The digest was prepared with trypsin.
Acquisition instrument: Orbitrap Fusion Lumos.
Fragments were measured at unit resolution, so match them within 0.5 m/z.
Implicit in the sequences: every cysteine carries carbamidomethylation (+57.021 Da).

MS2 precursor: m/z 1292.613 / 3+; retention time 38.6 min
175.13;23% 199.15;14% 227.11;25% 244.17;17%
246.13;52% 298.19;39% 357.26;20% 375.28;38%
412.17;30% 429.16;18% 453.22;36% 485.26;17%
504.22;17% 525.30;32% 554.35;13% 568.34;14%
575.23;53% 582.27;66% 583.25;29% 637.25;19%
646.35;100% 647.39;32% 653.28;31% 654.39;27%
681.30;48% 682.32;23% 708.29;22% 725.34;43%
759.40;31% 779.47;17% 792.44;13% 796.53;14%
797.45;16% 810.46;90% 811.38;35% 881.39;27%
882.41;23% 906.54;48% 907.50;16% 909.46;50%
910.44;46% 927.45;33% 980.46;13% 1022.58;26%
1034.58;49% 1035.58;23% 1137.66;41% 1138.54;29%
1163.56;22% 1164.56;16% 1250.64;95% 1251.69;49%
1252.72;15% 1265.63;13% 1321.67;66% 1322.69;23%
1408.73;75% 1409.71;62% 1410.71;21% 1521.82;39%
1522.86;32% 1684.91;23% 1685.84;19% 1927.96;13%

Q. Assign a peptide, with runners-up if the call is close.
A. AMPEANLEAPPEEEVEVLDQYLSASEQFIAAEEAR
ID confidence: 99%
Alternative assignments: n/a

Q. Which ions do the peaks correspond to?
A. 646.35 -> y6, 1250.64 -> y11 or b12, 1408.73 -> y13, 582.27 -> y10^2, 1321.67 -> y12, 1409.71 -> y13 M+1, 575.23 -> y5, 246.13 -> y2, 909.46 -> b9-H2O or b17-H2O^2, 1034.58 -> y9, 906.54 -> y8, 1521.82 -> y14, 375.28 -> y3, 927.45 -> b9, 1522.86 -> y14 M+1, 647.39 -> y6 M+1, 759.40 -> y7, 1035.58 -> y9 M+1, 1684.91 -> y15, 175.13 -> y1, 1322.69 -> y12 M+1, 1163.56 -> y10, 357.26 -> y3-H2O, 1685.84 -> y15 M+1, 429.16 -> b4, 504.22 -> y4, 907.50 -> y8 M+1, 1164.56 -> y10 M+1, 1927.96 -> y17